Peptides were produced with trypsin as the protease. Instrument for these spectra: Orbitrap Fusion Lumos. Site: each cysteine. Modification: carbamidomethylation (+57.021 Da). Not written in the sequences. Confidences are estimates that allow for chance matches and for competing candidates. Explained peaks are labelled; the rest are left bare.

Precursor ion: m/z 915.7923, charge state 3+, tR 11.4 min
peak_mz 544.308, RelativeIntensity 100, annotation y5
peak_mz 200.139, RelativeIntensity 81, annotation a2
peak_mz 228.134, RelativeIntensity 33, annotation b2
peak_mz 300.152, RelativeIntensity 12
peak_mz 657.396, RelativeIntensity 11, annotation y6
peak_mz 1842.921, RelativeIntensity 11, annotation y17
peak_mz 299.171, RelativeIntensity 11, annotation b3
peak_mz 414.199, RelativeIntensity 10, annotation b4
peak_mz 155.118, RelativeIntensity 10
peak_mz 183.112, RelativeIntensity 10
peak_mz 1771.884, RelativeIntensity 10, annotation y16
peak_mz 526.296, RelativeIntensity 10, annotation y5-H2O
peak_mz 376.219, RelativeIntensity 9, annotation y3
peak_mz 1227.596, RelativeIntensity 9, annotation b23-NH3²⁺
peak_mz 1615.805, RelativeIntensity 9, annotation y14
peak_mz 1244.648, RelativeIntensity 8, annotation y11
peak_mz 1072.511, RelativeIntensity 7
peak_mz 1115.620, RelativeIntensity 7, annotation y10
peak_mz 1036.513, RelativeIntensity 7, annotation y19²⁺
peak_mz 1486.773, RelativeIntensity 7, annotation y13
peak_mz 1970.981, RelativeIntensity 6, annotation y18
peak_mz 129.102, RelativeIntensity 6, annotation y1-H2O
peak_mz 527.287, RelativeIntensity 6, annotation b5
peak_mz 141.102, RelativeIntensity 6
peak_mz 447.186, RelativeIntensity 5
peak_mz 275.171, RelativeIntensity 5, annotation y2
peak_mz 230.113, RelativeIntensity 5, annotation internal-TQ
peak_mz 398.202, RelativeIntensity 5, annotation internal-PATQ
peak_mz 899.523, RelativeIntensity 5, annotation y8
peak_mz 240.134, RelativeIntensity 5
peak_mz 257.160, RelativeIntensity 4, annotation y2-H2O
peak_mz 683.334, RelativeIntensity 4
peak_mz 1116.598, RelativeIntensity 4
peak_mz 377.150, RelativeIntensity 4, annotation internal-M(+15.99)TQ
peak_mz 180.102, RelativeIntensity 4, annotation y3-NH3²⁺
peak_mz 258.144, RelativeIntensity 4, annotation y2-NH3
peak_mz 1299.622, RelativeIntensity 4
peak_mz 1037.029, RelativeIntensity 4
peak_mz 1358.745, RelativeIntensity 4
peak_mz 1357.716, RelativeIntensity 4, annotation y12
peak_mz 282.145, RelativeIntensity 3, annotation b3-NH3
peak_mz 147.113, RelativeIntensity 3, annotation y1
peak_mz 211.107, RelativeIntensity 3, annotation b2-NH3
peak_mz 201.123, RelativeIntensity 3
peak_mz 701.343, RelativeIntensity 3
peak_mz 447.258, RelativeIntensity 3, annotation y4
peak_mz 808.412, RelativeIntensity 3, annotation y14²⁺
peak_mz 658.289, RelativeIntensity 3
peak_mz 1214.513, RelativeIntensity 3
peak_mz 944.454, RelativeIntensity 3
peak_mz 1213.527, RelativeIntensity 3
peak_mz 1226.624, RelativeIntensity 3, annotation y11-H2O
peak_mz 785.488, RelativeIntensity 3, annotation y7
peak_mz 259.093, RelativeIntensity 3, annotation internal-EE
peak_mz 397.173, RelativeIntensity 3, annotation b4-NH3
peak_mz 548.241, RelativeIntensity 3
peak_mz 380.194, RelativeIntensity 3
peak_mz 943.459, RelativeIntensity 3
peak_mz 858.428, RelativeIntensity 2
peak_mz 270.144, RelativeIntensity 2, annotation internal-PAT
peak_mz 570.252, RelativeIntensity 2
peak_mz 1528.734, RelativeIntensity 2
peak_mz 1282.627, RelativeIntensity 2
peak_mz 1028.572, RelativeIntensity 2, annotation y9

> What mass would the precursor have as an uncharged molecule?
That works out to 2744.355 Da: (m/z − 1.00728) × 3.

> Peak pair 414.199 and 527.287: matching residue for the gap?
The gap equals 113.088 and corresponds to leucine or isoleucine (L/I), which has a residue mass of 113.084.

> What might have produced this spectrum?
1. NIADLM(+15.99)TQAGVEELESENKIPATQK [0.99]

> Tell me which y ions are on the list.
y1, y2, y3, y4, y5, y6, y7, y8, y9, y10, y11, y12, y13, y14, y16, y17, y18 and y19.

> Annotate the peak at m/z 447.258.
The ion observed at m/z 447.258 is y4. It represents the last 4 residues (ATQK), charge 1+.

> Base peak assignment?
The m/z 544.308 peak is y5, meaning the last 5 residues (PATQK), charge 1+.